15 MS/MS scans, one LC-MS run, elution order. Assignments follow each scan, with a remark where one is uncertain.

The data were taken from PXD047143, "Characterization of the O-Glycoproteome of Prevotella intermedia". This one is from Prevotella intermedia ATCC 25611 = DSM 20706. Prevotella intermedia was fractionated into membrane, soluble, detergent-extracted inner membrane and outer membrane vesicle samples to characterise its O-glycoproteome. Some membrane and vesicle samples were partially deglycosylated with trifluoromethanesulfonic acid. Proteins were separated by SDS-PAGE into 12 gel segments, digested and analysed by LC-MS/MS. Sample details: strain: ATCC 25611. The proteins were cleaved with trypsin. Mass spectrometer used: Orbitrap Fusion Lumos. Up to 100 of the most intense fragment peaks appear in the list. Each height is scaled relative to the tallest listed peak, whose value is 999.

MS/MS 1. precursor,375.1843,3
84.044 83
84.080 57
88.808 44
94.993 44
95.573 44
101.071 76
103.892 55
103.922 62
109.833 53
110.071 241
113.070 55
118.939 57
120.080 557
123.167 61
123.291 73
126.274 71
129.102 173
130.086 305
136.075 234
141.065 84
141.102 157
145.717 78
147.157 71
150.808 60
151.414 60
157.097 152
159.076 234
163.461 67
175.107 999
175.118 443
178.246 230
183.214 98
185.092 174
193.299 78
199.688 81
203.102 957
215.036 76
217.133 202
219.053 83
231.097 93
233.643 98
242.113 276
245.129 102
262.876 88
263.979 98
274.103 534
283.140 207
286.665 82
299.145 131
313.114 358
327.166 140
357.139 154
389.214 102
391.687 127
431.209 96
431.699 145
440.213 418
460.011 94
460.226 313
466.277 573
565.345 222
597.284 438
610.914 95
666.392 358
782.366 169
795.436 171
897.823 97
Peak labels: y1 175.118 | y4 460.226 | y5 597.284 | y5 2+ 299.145 | y7 782.366 | y7 2+ 391.687 | y8 2+ 440.213 | b2 245.129 | y8-NH3 2+ 431.699 | a2 217.133 | internal-PGQ 283.140 | imm(Q-NH3) 84.044 | imm(Q) 101.071 | imm(H) 110.071 | imm(F) 120.080
Proposed peptide: FPPGQHGNNR [secure, 99%]

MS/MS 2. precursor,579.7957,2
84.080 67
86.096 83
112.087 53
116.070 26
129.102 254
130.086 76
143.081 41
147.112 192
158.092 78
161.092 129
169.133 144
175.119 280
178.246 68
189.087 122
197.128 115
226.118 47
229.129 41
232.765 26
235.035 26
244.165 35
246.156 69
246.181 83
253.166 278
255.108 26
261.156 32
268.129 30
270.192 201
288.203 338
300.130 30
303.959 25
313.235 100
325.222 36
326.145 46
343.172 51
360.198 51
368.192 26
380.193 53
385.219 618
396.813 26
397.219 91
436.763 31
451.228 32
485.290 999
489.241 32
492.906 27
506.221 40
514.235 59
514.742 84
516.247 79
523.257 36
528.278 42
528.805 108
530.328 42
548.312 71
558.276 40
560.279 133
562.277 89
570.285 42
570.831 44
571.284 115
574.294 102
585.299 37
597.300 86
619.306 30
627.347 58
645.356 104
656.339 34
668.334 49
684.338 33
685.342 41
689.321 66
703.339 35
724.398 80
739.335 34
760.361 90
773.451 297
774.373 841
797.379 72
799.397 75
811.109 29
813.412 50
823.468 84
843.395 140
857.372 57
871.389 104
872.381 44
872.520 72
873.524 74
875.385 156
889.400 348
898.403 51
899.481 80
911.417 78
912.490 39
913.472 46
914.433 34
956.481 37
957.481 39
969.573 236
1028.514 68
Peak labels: y1 175.119 | y2 246.156 | y3 360.198 | y5 574.294 | y6 703.339 | y7 774.373 | y8 889.400 | y9 2+ 523.257 | b2 270.192 | b3 385.219 | b5 585.299 | b6 656.339 | b7 799.397 | y1-NH3 158.092 | y2-NH3 229.129 | y3-NH3 343.172 | y8-H2O 871.389 | y8-NH3 872.381 | y9-NH3 2+ 514.742 | b2-NH3 253.166 | b3-NH3 368.192 | parent-NH3 2+ 571.284 | imm(L/I) 86.096 | imm(R-NH3) 112.087
Proposed peptide: LRDAEAE(me)NAR [favoured, 70%]; alternatively LRDAE(me)AENAR [outside chance, 15%]

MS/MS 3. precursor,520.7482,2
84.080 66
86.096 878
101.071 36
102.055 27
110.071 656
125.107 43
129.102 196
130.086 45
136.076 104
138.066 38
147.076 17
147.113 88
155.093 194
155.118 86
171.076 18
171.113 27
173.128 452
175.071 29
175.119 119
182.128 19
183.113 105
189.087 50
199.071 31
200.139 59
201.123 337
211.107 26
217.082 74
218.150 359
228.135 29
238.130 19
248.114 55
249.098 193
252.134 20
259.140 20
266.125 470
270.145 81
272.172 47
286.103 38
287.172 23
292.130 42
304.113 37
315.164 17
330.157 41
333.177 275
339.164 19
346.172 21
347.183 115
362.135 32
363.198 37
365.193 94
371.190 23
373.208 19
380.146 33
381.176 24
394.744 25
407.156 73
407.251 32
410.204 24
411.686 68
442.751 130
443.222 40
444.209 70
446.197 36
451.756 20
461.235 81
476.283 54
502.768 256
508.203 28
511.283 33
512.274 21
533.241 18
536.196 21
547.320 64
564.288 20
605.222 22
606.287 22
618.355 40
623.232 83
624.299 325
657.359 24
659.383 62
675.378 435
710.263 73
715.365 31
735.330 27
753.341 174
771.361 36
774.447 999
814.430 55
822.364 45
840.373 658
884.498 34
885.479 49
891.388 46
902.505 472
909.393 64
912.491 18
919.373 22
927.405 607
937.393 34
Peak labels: y1 147.113 | y2 218.150 | y3 333.177 | y4 461.235 | y5 624.299 | y6 753.341 | y7 840.373 | y8 927.405 | b2 201.123 | y1-H2O 129.102 | y1-NH3 130.086 | y2-H2O 200.139 | y3-H2O 315.164 | y4-H2O 443.222 | y4-NH3 444.209 | y6-H2O 735.330 | y7-H2O 822.364 | y7-H2O 2+ 411.686 | y8-H2O 909.393 | b2-H2O 183.113 | b3-H2O 270.145 | a2 173.128 | internal-SS-CO 147.076 | internal-SS 175.071 | internal-SE-CO 189.087 | internal-SE-H2O 199.071 | internal-SE 217.082 | internal-SSE-H2O 286.103 | internal-YQ 292.130 | internal-SSE 304.113 | internal-SEY-H2O 362.135 | internal-SEY 380.146 | internal-YQN(deam) 407.156 | internal-SEYQ 508.203 | internal-EYQN(deam) 536.196 | imm(K-NH3) 84.080 | imm(L/I) 86.096 | imm(Q) 101.071 | imm(E) 102.055 | imm(Y) 136.076
Proposed peptide: LSSEYQN(deam)AK [secure, 99%]

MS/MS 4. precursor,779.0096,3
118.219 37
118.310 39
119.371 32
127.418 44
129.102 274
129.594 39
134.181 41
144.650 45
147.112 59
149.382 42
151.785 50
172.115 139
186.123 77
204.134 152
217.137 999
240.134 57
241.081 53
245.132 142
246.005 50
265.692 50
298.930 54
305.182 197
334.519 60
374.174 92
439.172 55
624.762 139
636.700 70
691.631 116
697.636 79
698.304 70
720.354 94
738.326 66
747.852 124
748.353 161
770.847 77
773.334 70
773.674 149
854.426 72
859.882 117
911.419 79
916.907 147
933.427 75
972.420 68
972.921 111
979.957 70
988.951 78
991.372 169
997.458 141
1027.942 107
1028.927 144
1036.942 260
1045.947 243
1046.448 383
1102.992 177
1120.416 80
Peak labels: y1 147.112 | y2 204.134 | y3 305.182 | y7 748.353 | y8 991.372 | y9 1120.416 | y10 2+ 624.762 | y14 2+ 859.882 | y15 2+ 916.907 | y17 2+ 1045.947 | y17 3+ 697.636 | b2 245.132 | b3 374.174 | y1-H2O 129.102 | y2-H2O 186.123 | y16-H2O 2+ 972.420 | y16-NH3 2+ 972.921 | y17-H2O 2+ 1036.942 | a2 217.137 | parent-NH3 3+ 773.334 | parent-NH3 3+ M+1 773.674 | y17 2+ M+1 1046.448
Proposed peptide: MIEENKNVEKEY(ph)GQEETGK [secure, 99%]

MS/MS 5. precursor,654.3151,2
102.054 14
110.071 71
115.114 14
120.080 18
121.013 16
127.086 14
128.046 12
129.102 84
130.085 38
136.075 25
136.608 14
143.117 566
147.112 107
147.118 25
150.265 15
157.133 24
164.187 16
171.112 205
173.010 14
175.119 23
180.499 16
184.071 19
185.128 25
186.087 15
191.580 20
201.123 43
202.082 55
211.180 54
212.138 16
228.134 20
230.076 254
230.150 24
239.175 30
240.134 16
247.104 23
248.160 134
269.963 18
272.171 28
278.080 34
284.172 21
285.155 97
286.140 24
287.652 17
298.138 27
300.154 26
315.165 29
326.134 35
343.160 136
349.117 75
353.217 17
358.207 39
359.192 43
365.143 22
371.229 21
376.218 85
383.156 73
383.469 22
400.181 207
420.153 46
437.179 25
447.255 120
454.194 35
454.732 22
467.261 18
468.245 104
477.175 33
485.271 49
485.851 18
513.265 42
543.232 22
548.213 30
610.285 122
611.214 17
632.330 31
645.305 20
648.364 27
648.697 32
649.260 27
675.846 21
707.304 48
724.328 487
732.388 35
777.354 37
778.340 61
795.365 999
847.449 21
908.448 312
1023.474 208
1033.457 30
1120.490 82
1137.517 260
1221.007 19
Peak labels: y1 147.112 | y2 248.160 | y3 376.218 | y4 447.255 | y5 610.285 | y6 724.328 | y7 795.365 | y8 908.448 | y8 2+ 454.732 | y9 1023.474 | y10 1137.517 | b2 171.112 | b3 285.155 | b4 400.181 | b5 513.265 | y1-H2O 129.102 | y1-NH3 130.085 | y2-H2O 230.150 | y3-H2O 358.207 | y3-NH3 359.192 | y6-NH3 707.304 | y7-H2O 777.354 | y7-NH3 778.340 | y10-NH3 1120.490 | b4-NH3 383.156 | a2 143.117 | a5 485.271 | parent-H2O 2+ 645.305 | internal-LA-CO 157.133 | internal-LA 185.128 | internal-AN 186.087 | internal-ND-CO 202.082 | internal-IN 228.134 | internal-ND 230.076 | internal-NM(diox) 278.080 | internal-DLA 300.154 | internal-IND 343.160 | internal-ANM(diox) 349.117 | internal-ANM(diox)A 420.153 | internal-NM(diox)AQ 477.175
Proposed peptide: GINDLANM(diox)AQTK [probable, 90%]

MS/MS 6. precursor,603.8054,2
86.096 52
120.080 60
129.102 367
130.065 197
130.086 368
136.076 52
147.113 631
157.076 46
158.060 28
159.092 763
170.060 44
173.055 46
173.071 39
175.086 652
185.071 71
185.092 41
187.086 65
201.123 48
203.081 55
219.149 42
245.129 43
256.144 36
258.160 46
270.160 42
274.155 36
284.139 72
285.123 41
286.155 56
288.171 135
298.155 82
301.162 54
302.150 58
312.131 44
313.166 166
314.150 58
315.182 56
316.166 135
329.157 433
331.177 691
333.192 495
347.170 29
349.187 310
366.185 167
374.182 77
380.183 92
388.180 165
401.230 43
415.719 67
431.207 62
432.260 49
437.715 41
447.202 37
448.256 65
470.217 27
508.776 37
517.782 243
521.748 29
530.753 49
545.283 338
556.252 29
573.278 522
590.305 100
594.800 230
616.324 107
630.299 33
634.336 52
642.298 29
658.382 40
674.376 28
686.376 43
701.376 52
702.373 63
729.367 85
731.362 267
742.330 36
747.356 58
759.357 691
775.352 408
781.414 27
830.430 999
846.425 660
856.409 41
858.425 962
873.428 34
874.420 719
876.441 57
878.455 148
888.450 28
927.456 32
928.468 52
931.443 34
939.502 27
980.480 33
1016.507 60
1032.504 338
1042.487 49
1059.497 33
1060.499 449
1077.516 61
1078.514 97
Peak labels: y1 147.113 | y2 333.192 | y3 432.260 | y4 634.336 | y6 878.455 | y7 2+ 517.782 | b2 173.055 | b3 329.157 | b5 573.278 | b6 775.352 | b6 2+ 388.180 | b7 874.420 | b7 2+ 437.715 | b8 1060.499 | b8 2+ 530.753 | y1-H2O 129.102 | y1-NH3 130.086 | y2-H2O 315.182 | y2-NH3 316.166 | y4-H2O 616.324 | b3-NH3 312.131 | b5-NH3 556.252 | b7-H2O 856.409 | b8-H2O 1042.487 | b8-H2O 2+ 521.748 | a3 301.162 | a5 545.283 | a6 747.356 | a7 846.425 | a8 1032.504 | parent-H2O 2+ 594.800 | internal-RPF 401.230 | internal-PFW(ox) 447.202 | imm(F) 120.080 | imm(W) 159.092
Proposed peptide: GDRPFW(ox)VWK [favoured, 65%]

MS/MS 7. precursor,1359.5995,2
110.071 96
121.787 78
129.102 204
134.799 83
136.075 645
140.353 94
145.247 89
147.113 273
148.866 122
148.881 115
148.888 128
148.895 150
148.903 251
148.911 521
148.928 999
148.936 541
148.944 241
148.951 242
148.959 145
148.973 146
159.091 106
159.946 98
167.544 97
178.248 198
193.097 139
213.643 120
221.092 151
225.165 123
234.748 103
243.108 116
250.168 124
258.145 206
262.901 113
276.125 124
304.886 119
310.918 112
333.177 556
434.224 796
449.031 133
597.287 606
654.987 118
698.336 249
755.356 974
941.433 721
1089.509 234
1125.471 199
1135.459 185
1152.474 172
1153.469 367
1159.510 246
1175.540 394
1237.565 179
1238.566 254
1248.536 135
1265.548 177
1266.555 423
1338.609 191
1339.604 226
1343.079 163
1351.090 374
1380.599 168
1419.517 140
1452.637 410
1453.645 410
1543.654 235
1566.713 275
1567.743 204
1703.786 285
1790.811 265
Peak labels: y1 147.113 | y3 333.177 | y4 434.224 | y5 597.287 | y6 698.336 | y7 755.356 | y8 941.433 | y10 1175.540 | y11 1338.609 | y12 1453.645 | y13 1566.713 | y14 1703.786 | y15 1790.811 | b2 221.092 | b10 1152.474 | b11 1265.548 | b12 1380.599 | b13 1543.654 | y1-H2O 129.102 | y2-H2O 258.145 | y20-NH3 2+ 1159.510 | b10-NH3 1135.459 | b11-NH3 1248.536 | a2 193.097 | a11 1237.565 | parent-NH3 2+ 1351.090 | internal-NQ 243.108 | imm(H) 110.071 | imm(Y) 136.075 | imm(W) 159.091 | a11 M+1 1238.566 | y11 M+1 1339.604
Proposed peptide: GYYSNQNTSHIN(deam)YSFWGTYTGEK [favoured, 80%]; alternatively GYYSNQNTSHINYSFWGTYTGEK at M+1 [outside chance, 5%]

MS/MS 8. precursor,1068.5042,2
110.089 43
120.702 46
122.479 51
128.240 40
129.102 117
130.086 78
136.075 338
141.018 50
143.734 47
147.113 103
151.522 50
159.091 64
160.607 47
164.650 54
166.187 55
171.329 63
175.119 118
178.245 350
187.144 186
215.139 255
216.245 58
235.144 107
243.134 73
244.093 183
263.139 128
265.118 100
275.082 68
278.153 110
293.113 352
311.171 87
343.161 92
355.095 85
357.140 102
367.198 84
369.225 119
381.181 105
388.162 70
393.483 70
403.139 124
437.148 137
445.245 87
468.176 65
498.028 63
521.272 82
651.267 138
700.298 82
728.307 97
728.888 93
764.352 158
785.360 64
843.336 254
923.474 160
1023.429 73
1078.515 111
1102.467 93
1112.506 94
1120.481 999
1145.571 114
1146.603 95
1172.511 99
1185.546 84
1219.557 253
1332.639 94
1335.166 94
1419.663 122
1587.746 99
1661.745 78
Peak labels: y1 147.113 | y2 278.153 | y5 651.267 | y6 764.352 | y9 1023.429 | y10 1120.481 | y11 1219.557 | y12 1332.639 | y13 1419.663 | b2 215.139 | y1-H2O 129.102 | y1-NH3 130.086 | y10-H2O 1102.467 | b7-H2O 785.360 | a2 187.144 | internal-PSGD 357.140 | internal-C(cam)NQ 403.139
Proposed peptide: TIVC(cam)NQSIVPSGDIEEDMK at M+1 [secure, 99%]

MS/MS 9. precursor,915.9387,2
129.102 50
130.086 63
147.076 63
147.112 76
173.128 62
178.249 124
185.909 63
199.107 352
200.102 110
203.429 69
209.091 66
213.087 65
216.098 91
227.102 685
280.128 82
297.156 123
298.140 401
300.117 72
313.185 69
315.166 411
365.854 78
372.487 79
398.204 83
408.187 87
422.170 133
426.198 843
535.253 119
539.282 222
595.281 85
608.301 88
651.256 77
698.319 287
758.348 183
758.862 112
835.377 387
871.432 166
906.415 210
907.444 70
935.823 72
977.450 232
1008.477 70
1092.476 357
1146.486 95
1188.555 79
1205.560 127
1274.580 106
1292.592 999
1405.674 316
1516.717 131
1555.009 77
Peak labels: y1 147.112 | y3 422.170 | y4 535.253 | y5 698.319 | y6 835.377 | y7 906.415 | y8 977.450 | y9 1092.476 | y10 1205.560 | y11 1292.592 | y12 1405.674 | b2 227.102 | b3 298.140 | b4 426.198 | b5 539.282 | y1-H2O 129.102 | y1-NH3 130.086 | y11-H2O 1274.580 | y13-NH3 1516.717 | y13-NH3 2+ 758.862 | b2-H2O 209.091 | b3-H2O 280.128 | b4-H2O 408.187 | b6-H2O 608.301 | b9-H2O 907.444 | a2 199.107 | a4 398.204 | internal-AQ 200.102 | internal-AQI 313.185
Proposed peptide: (+26)-EAAQISLDAAHYLC(cam)DK [probable, 90%]

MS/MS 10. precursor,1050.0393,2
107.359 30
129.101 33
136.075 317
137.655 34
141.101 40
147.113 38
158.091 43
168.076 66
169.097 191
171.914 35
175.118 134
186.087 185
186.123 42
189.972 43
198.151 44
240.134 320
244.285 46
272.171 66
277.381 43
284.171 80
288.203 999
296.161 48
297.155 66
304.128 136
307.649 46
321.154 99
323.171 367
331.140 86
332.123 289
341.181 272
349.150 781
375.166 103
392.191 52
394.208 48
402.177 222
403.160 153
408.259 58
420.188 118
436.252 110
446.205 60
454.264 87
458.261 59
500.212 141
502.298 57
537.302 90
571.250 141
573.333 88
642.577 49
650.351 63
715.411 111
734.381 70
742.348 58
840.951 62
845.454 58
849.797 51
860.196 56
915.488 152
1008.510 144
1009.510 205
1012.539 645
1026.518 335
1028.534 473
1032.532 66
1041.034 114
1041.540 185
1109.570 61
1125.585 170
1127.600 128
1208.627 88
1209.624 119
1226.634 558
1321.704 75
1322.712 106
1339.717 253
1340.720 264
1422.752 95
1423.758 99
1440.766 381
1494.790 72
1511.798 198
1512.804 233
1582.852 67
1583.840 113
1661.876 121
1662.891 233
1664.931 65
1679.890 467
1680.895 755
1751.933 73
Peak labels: y1 175.118 | y2 288.203 | y4 502.298 | y5 573.333 | y7 715.411 | y9 915.488 | y10 1012.539 | y13 1339.717 | y14 1440.766 | y15 1511.798 | y16 1582.852 | y17 1679.890 | b2 186.087 | b3 349.150 | b4 420.188 | y13-H2O 1321.704 | y14-H2O 1422.752 | y17-H2O 1661.876 | b2-H2O 168.076 | b3-H2O 331.140 | b3-NH3 332.123 | b4-H2O 402.177 | b4-NH3 403.160 | b5-NH3 500.212 | b6-NH3 571.250 | b8-H2O 742.348 | a2 158.091 | a3 321.154 | a4 392.191 | parent-H2O 2+ 1041.034 | internal-AP-CO 141.101 | internal-AP 169.097 | internal-APA 240.134 | internal-PAAT 341.181 | imm(Y) 136.075 | parent-H2O 2+ M+1 1041.540 | y13-H2O M+1 1322.712 | y13 M+1 1340.720 | y14-H2O M+1 1423.758 | y15 M+1 1512.804 | y17-H2O M+1 1662.891 | y17 M+1 1680.895
Proposed peptide: QGYAPAATVT(fo)VPAEAAAVDLR [probable, 85%]

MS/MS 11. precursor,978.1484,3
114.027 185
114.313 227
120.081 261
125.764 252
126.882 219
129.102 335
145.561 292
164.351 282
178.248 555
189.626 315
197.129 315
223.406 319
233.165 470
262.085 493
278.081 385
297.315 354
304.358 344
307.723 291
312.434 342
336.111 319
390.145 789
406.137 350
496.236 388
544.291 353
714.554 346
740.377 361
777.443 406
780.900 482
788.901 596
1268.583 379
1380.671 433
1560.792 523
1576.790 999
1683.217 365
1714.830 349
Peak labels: y12 1380.671 | y13 2+ 740.377 | y14 1576.790 | y14 2+ 788.901 | b2 262.085 | b3 390.145 | y1-H2O 129.102 | imm(F) 120.081
Proposed peptide: M(ox)NQYETVFILTPVLSDEQM(diox)KEAVAK [outside chance, 35%]

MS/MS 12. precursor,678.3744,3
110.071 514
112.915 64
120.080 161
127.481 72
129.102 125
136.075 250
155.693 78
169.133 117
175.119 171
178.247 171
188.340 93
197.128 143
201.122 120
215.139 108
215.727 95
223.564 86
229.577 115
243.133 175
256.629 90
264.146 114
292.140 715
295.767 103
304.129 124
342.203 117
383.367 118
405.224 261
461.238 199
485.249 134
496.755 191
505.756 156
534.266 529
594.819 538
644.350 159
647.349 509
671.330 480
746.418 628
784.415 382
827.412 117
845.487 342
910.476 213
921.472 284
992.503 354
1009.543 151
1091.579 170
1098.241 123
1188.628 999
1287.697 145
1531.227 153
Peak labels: y1 175.119 | y3 485.249 | y4 671.330 | y5 784.415 | y6 921.472 | y6 2+ 461.238 | y7 992.503 | y7 2+ 496.755 | y8 1091.579 | y9 1188.628 | y9 2+ 594.819 | y10 1287.697 | y10 2+ 644.350 | b3 292.140 | b4 405.224 | b5 534.266 | b6 647.349 | b7 746.418 | b8 845.487 | a3 264.146 | internal-VP-CO 169.133 | internal-VP 197.128 | internal-IE-CO 215.139 | internal-IE 243.133 | internal-ELV 342.203 | imm(H) 110.071 | imm(F) 120.080 | imm(Y) 136.075
Proposed peptide: (+26)-AGHIELVVPVAHIWYFR [probable, 85%]

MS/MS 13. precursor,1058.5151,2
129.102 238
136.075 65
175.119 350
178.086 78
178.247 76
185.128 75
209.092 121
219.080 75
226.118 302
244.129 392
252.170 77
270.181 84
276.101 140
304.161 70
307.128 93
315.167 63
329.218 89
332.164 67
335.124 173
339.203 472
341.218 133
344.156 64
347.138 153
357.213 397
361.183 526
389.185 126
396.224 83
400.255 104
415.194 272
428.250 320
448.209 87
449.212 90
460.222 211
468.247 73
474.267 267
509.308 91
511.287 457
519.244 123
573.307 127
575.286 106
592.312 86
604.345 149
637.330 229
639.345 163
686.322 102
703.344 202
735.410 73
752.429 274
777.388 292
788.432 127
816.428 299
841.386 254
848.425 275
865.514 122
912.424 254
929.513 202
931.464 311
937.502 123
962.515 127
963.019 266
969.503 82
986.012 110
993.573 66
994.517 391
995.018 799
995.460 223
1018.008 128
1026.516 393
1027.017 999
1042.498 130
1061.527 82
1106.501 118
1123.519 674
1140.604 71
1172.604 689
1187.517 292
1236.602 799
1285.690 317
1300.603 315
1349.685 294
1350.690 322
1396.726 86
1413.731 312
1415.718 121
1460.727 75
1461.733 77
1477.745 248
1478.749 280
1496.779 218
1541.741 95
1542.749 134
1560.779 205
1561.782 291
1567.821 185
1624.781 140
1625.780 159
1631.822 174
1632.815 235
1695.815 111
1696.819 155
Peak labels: y1 175.119 | y2 304.161 | y3 361.183 | y4 474.267 | y5 637.330 | y10 1187.517 | y11 1300.603 | y13 1541.741 | b2 244.129 | b3 357.213 | b4 428.250 | b5 575.286 | b6 703.344 | b7 816.428 | b8 929.513 | y3-NH3 344.156 | y14-CH4SO 1624.781 | y15-CH4SO 1695.815 | b2-H2O 226.118 | b3-H2O 339.203 | b5-CH4SO 511.287 | b6-CH4SO 639.345 | b6-NH3 686.322 | b7-CH4SO 752.429 | b8-CH4SO 865.514 | b9-CH4SO 993.573 | a3 329.218 | a4 400.255 | a7 788.432 | parent-CH4SO 2+ 1026.516 | internal-LAM(ox) 332.164 | internal-AM(ox)Q 347.138 | internal-M(ox)QI 389.185 | internal-LAM(ox)Q 460.222 | imm(Y) 136.075 | y13 M+1 1542.749 | y14-CH4SO M+1 1625.780 | y15-CH4SO M+1 1696.819
Proposed peptide: DKLAM(ox)QIIQM(diox)AGMYLGER [favoured, 75%]; alternatively DKLAM(ox)QIIQMAGM(diox)YLGER [outside chance, 15%]

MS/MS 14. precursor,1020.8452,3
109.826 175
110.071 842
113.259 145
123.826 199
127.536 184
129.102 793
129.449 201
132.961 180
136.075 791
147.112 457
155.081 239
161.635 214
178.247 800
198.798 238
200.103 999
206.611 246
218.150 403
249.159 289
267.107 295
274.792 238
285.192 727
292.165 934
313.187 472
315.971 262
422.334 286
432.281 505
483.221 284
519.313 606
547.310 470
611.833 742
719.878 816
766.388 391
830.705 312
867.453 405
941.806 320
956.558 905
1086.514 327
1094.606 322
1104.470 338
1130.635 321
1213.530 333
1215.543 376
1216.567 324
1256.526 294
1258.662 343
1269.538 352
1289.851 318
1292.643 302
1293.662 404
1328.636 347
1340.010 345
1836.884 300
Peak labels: y1 147.112 | y2 218.150 | y4 432.281 | y5 519.313 | y9 1086.514 | y10 1215.543 | y11 1328.636 | b3 200.103 | b4 313.187 | b10 956.558 | b11 2+ 547.310 | b12 2+ 611.833 | y1-H2O 129.102 | b14-H2O 2+ 719.878 | a4 285.192 | internal-HE 267.107 | internal-YK 292.165 | imm(H) 110.071 | imm(Y) 136.075
Proposed peptide: GAAIYKPAALHEFSLYLEGEW(diox)YSLTAK [outside chance, 35%]

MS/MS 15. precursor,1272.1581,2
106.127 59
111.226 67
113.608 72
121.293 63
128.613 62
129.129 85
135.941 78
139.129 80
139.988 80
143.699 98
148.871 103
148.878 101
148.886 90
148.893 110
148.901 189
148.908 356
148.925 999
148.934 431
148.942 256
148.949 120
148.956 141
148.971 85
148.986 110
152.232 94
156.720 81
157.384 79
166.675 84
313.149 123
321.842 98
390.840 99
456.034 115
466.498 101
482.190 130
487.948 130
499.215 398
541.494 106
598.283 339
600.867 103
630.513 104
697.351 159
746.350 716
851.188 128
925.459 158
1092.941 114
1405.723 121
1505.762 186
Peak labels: y7 746.350 | y14 1505.762 | b3 313.149 | b5 499.215 | b6 598.283 | b7 697.351 | b9 925.459 | b5-NH3 482.190
Proposed peptide: (+26)-QSAADVVLDITPTAIYLPQMGGEK [uncertain, 40%]